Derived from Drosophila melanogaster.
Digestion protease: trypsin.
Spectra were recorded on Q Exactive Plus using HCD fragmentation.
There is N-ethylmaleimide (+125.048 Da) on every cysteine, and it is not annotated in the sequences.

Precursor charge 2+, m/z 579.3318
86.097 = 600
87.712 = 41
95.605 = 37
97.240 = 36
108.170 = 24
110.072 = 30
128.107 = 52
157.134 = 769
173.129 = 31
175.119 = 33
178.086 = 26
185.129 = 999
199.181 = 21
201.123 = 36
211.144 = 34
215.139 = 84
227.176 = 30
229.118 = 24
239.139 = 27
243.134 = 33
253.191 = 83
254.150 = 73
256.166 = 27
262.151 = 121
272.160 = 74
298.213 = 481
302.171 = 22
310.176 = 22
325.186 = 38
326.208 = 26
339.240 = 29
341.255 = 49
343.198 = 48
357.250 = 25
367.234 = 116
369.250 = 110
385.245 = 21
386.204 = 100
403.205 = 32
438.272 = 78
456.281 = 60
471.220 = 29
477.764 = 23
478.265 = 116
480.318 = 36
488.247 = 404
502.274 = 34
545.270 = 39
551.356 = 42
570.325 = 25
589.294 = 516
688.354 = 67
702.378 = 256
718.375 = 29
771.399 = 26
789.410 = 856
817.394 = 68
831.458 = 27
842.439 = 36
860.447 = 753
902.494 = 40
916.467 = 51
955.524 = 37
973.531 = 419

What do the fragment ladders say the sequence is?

Neutral mass 1156.649 Da (precursor m/z 579.3318, 2+).

y series | from C-terminus | start H2O + H+ (19.018):
y1 175.119: +156.101 = R
y2 262.151: +87.032 = S
y4 488.247: +226.096 = a mass that would fit E + P
y5 589.294: +101.047 = T
y6 702.378: +113.084 = L/I
y7 789.410: +87.032 = S
y8 860.447: +71.037 = A
y9 973.531: +113.084 = L/I
Last y -> MH+ (whole peptide): 184.13 = a mass that would fit A + L/I

From a start of one proton (1.007), the b ions read from the N-terminal end:
b2 185.129: +184.122 = a mass that would fit A + L/I
b3 298.213: +113.084 = L/I
b4 369.250: +71.037 = A
b5 456.281: +87.031 = S

Together the steps give <gap 184.122>LASLT<gap 226.096>SR, with each open stretch written as its mass. L stands for leucine or isoleucine, which have the same mass.

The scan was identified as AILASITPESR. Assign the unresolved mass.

AI weighs 184.121, for the gap of 184.122.
PE weighs 226.095, for the gap of 226.096.
Its calculated mass is 1156.645 Da, and the precursor gives 1156.649.

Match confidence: 0.99
Assigned peaks: 86.097 Imm-L/I; 157.134 a2; 173.129 SI-CO internal; 175.119 y1; 185.129 b2; 199.181 IL-CO internal; 201.123 SI internal; 215.139 IT internal; 227.176 IL internal; 254.150 LAS-H2O internal; 262.151 y2; 272.160 LAS internal; 298.213 b3; 302.171 SIT internal; 341.255 a4; 369.250 b4; 385.245 ILAS internal; 386.204 y7-H2O²⁺; 438.272 b5-H2O; 456.281 b5; 471.220 y4-NH3; 478.265 y9-H2O²⁺; 488.247 y4; 551.356 b6-H2O; 570.325 precursor-H2O²⁺; 589.294 y5; 702.378 y6; 771.399 y7-H2O; 789.410 y7; 842.439 y8-H2O; 860.447 y8; 955.524 y9-H2O; 973.531 y9